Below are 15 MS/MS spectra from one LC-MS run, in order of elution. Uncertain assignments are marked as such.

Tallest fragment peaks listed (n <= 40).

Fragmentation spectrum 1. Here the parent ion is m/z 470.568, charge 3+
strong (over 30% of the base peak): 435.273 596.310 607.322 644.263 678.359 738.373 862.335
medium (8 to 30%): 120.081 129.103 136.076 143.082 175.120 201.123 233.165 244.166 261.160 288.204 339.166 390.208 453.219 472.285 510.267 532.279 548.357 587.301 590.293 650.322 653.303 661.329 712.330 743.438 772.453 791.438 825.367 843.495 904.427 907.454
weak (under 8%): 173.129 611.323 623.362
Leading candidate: SMQRDEDIFLR
Chance of being right: 99%
Runners-up: -
Mods: none
Peak assignments: 120.08 (immonium F), 175.12 (y1+), 288.20 (y2+), 435.27 (y3+), 532.28 (y8++), 548.36 (y4+), 587.30 (y9-H2O++), 596.31 (y9++), 862.34 (b7+), 907.45 (y7+)
Probably mixed in: FLAPSTFR [z=2] - 261.16 (b2+), 510.27 (y4+), 607.32 (y5+), 678.36 (y6+), 791.44 (y7+)

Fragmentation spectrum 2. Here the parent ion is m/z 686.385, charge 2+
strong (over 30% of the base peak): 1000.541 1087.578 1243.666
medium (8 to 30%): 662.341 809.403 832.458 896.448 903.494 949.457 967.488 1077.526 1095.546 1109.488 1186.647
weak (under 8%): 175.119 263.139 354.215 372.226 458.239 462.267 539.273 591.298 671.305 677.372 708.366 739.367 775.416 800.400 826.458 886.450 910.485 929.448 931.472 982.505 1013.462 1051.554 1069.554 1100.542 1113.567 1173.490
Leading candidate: KGVSPAGLAESLSR
Chance of being right: 99%
Runners-up: -
Mods: none
Peak assignments: 175.12 (y1+), 354.22 (b4-H2O+), 372.23 (b4+), 462.27 (y4+), 662.34 (y6+), 677.37 (parent-H2O++), 832.46 (y8+), 886.45 (y9-NH3+), 903.49 (y9+), 910.49 (b10+), 1000.54 (y10+), 1069.55 (y11-H2O+), 1087.58 (y11+), 1186.65 (y12+), 1243.67 (y13+)

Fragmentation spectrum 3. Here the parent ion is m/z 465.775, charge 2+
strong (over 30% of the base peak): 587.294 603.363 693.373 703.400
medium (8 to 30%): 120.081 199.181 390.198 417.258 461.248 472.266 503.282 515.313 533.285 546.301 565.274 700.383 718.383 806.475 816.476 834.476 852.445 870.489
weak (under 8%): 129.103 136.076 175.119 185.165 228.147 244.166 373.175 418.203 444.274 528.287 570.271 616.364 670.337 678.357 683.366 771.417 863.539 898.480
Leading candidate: IVDPAFLR
Chance of being right: 90%
Runners-up: -
Mods: none
Peak assignments: 120.08 (immonium F), 175.12 (y1+), 185.17 (a2+), 603.36 (y5+), 700.38 (y6-H2O+), 718.38 (y6+)
Probably mixed in: RAPFDLFENRK [z=3] - 228.15 (b2+), 417.26 (y3+), 472.27 (b4+), 546.30 (y4+), 587.29 (b5+), 693.37 (y5+)

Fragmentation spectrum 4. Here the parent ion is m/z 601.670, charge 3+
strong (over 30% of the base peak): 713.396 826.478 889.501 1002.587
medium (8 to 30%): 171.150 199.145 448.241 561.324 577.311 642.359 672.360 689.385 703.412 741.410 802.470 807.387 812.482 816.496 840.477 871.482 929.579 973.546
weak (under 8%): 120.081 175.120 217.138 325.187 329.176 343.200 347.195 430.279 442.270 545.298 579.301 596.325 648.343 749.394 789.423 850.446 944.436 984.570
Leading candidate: GYRPAPVVLTTAGFPTR
Chance of being right: 90%
Runners-up: -
Mods: none
Peak assignments: 120.08 (immonium F), 175.12 (y1+), 577.31 (y5+), 642.36 (b13++), 648.34 (y6+), 741.41 (b7+), 749.39 (y7+), 812.48 (a8+), 840.48 (b8+), 850.45 (y8+)
Probably mixed in: VVISLQLTAEK [z=2] - 199.15 (b2+), 347.20 (y3+), 448.24 (y4+), 561.32 (y5+), 689.39 (y6+), 802.47 (y7+), 889.50 (y8+), 1002.59 (y9+)

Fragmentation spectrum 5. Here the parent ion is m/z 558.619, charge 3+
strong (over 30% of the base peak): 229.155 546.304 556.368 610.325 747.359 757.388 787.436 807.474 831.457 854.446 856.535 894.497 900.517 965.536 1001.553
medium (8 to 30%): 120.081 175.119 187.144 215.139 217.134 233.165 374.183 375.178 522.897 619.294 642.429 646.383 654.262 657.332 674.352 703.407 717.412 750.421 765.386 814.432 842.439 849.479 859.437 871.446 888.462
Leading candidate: DLVEEVTDVQGSVQR
Chance of being right: 90%
Runners-up: -
Mods: none
Peak assignments: 175.12 (y1+), 546.30 (y5+), 657.33 (y6-NH3+), 674.35 (y6+), 888.46 (y8+)

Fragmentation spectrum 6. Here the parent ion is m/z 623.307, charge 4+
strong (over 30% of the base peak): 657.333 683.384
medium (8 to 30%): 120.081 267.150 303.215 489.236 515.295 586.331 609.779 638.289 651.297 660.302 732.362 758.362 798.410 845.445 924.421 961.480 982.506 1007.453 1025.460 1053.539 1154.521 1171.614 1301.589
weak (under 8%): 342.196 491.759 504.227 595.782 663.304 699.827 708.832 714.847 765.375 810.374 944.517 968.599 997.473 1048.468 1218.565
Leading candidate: FFGPSHHFGGFTPLYDPAPDKR
Chance of being right: 90%
Runners-up: -
Mods: none
Peak assignments: 120.08 (immonium F), 267.15 (a2+), 303.22 (y2+), 342.20 (y6++), 489.24 (PLYD internal), 515.30 (y4+), 586.33 (y5+), 609.78 (b11++), 651.30 (b12-H2O++), 660.30 (b12++), 663.30 (PSHHFG internal), 683.38 (y6+), 699.83 (b13-H2O++), 708.83 (b13++), 765.38 (b14++), 798.41 (y7+), 810.37 (b7+), 961.48 (y8+), 1171.61 (y10+), 1218.57 (b11+), 1301.59 (b12-H2O+)

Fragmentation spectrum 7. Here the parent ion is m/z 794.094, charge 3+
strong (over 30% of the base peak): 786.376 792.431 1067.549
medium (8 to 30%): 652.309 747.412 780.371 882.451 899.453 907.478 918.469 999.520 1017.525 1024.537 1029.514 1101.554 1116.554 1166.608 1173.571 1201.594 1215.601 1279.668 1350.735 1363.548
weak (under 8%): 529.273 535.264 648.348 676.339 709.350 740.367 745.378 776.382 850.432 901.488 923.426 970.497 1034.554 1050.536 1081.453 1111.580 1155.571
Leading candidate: IAEGPVPASAHALVPALPVNDADR
Chance of being right: 90%
Runners-up: -
Mods: none
Peak assignments: 535.26 (PASAHA internal), 648.35 (b14-H2O++), 786.38 (y7+), 850.43 (y17-NH3++), 899.45 (y8+), 907.48 (y18++), 970.50 (y9+), 1050.54 (y10-NH3+), 1067.55 (y10+), 1101.55 (b12+), 1166.61 (y11+), 1350.74 (y13+)
Probably mixed in: VADEGSFTC[Carbamidomethyl]FVSIR [z=2] - 882.45 (y7+), 1029.51 (y8+), 1116.55 (y9+), 1173.57 (y10+)

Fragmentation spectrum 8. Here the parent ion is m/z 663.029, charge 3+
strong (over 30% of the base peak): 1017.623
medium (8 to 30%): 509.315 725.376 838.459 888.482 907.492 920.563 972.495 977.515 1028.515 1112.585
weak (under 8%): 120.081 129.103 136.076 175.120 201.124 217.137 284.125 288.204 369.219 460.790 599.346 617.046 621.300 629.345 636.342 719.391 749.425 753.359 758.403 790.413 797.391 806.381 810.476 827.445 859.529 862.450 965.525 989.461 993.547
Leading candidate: MLEEAPDALPPLLHVSVR
Chance of being right: 60%
Runners-up: -
Peak assignments: 175.12 (y1+), 217.14 (a2+), 284.13 (APD internal), 460.79 (y8++), 509.32 (y9++), 920.56 (y8+), 1017.62 (y9+)

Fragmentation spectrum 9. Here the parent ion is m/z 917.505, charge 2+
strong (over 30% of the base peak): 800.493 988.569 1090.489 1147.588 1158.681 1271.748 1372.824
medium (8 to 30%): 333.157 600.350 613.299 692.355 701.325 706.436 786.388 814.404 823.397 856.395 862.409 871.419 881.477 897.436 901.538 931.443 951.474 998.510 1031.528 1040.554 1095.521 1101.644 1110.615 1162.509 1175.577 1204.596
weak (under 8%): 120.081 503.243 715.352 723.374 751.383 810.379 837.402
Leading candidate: NAFETLGLSTPTSLAAIK
Chance of being right: 90%
Runners-up: -
Mods: none
Peak assignments: 120.08 (immonium F), 333.16 (b3+), 715.35 (b7-H2O+), 800.49 (y8+), 901.54 (y9+), 988.57 (y10+), 1101.64 (y11+), 1158.68 (y12+), 1271.75 (y13+), 1372.82 (y14+)

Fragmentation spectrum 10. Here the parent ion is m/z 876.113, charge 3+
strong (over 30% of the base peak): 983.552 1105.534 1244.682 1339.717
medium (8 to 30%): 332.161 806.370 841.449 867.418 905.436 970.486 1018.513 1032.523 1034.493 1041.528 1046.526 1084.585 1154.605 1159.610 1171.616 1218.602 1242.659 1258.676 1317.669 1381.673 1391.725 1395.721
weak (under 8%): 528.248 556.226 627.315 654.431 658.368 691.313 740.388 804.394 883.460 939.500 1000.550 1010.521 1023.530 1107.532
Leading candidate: VFNTTPDDLDLHVIYDVSHNIAK
Chance of being right: 90%
Runners-up: -
Mods: none
Peak assignments: 556.23 (PDDLD internal), 883.46 (y8+), 1032.52 (y18++), 1046.53 (y9+), 1159.61 (y10+), 1258.68 (y11+)
Probably mixed in: SIPAYLAETLYYAM[Oxidation]K [z=2] - 528.25 (y4+), 691.31 (y5+), 804.39 (y6+), 905.44 (y7+), 1218.60 (y10+), 1381.67 (y11+)

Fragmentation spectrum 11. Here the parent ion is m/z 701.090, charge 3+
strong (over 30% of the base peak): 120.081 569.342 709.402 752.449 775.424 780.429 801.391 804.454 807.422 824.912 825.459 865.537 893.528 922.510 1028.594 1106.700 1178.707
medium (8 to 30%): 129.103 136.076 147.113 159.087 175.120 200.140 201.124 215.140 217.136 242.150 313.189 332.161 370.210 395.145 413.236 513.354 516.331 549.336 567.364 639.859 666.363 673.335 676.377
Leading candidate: KAQLQQQVAALEILHAVLK
Chance of being right: 90%
Runners-up: -
Mods: none
Peak assignments: 129.10 (y1-H2O+), 147.11 (y1+), 200.14 (b2+), 413.24 (b7++), 567.36 (y5+), 569.34 (b5+), 825.46 (b7+), 1106.70 (y10+)

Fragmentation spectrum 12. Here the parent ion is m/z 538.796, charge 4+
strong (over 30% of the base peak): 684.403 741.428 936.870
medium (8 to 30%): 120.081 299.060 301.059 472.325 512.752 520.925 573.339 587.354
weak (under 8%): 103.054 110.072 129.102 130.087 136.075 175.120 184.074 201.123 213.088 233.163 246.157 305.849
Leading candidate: KREDFTGFLAFVGPDLLAR
Chance of being right: 90%
Runners-up: -
Mods: none
Peak assignments: 120.08 (immonium F), 175.12 (y1+), 213.09 (PD internal), 246.16 (y2+), 472.33 (y4+), 587.35 (y5+), 684.40 (y6+), 741.43 (y7+)

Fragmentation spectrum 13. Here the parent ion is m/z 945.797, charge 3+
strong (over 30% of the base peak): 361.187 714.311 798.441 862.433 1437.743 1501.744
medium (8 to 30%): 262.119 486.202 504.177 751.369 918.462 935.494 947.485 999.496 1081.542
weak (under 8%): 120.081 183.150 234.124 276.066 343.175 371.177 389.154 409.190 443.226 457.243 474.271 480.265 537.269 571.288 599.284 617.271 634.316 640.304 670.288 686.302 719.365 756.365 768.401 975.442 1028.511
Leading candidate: NFVLFPLC[Carbamidomethyl]DLDPEYIHPVEGM[Oxidation]SVK
Chance of being right: 90%
Runners-up: -
Mods: carbamidomethylation on C8 and oxidation on M21
Peak assignments: 120.08 (immonium F), 234.12 (a2+), 262.12 (b2+), 276.07 (C[Carbamidomethyl]D internal), 343.18 (b3-H2O+), 361.19 (b3+), 371.18 (PLC[Carbamidomethyl] internal), 457.24 (b4-NH3+), 474.27 (b4+), 486.20 (PLC[Carbamidomethyl]D internal), 504.18 (C[Carbamidomethyl]DLD internal), 537.27 (y5+), 599.28 (PLC[Carbamidomethyl]DL internal), 714.31 (PLC[Carbamidomethyl]DLD internal), 751.37 (y13++), 798.44 (y8-CH4SO+), 862.43 (y8+), 935.49 (y9-CH4SO+), 999.50 (y9+), 1437.74 (y13-CH4SO+), 1501.74 (y13+)

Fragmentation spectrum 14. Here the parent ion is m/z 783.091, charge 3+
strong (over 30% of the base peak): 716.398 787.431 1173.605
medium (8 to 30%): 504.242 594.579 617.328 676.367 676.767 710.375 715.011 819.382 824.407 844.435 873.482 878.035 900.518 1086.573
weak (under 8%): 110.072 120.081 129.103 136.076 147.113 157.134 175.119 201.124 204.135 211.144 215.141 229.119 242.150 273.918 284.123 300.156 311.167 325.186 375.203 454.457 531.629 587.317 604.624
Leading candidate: LAGATYVLGTQVSDAIAVLEAER
Chance of being right: 99%
Runners-up: -
Mods: none
Peak assignments: 136.08 (immonium Y), 157.13 (a2+), 175.12 (y1+), 242.15 (b3+), 300.16 (y5-H2O++), 375.20 (y3+), 504.24 (y4+), 587.32 (y11++), 617.33 (y5+), 676.37 (b7+), 716.40 (y6+), 787.43 (y7+), 900.52 (y8+), 1086.57 (y10+), 1173.61 (y11+)

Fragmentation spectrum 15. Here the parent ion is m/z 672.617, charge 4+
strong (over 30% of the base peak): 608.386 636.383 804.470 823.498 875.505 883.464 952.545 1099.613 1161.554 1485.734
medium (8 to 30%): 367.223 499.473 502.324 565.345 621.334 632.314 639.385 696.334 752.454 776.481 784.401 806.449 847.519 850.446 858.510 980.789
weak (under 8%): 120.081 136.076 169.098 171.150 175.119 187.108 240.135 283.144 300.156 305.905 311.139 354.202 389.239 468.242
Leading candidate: RPPLTAPAALDVEDAAFEALHLLEK
Chance of being right: 99%
Runners-up: -
Mods: none
Peak assignments: 120.08 (immonium F), 169.10 (AP internal), 240.14 (APA internal), 300.16 (ALD internal), 367.22 (b7++), 389.24 (y3+), 468.24 (PAALD internal), 502.32 (y4+), 565.35 (b5+), 608.39 (a6+), 636.38 (b6+), 639.39 (y5+), 752.45 (y6+), 776.48 (a8+), 784.40 (y14-NH3++), 804.47 (b8+), 823.50 (y7+), 847.52 (a9+), 850.45 (y15++), 875.51 (b9+), 952.55 (y8+), 1099.61 (y9+), 1485.73 (y13+)

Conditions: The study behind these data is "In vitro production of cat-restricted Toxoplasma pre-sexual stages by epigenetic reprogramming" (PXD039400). Species in the dataset: Homo sapiens and Toxoplasma gondii RH. Recorded for this sample: strain: RH AP2XII-1 mAID / AP2XI-2 mAID; material: infected human foreskin fibroblast cells; genotype: AP2XII-1 and AP2XI-2 conditional double knockdown (auxin-inducible degron); treatment: indole-3-acetic acid (AP2 depletion); time: 48 h; medium: DMEM with 10% fetal bovine serum. enzyme=trypsin. Acquisition was done on Q Exactive HF.